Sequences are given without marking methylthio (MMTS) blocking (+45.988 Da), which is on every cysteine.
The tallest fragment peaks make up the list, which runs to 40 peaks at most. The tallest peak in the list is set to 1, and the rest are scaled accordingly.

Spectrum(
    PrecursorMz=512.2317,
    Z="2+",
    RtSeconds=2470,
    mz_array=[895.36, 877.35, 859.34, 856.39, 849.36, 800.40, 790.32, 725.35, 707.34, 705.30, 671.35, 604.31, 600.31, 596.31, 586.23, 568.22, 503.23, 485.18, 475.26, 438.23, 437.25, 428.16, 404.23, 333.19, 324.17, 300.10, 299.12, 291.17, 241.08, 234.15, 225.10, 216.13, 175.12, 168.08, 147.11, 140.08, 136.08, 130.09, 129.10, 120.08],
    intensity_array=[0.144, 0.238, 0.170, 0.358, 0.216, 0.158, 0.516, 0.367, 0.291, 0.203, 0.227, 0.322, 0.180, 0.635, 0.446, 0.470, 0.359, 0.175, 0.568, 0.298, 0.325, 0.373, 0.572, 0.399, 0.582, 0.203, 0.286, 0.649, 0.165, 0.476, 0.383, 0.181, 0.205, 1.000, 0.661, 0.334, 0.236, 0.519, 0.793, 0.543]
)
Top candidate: none found

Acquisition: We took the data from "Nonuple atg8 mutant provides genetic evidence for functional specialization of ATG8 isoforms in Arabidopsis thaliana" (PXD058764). The sample under study is from Arabidopsis thaliana. Seedlings in ½ MS or nitrogen-free ½ MS overnight, 50 µM biotin 1 h; streptavidin pull-down, on-bead trypsin digestion; nanoLC C18 120 min gradient, Orbitrap Exploris 480 DDA with FAIMS (CV −45/−60/−75 V). Recorded for this sample: strain: Col-0; material: seedlings, 7-day-old; extract: streptavidin pull-down of biotinylated proteins, on-bead trypsin digest. The protease here was trypsin. Instrument: Orbitrap Exploris 480 (fragmentation by HCD).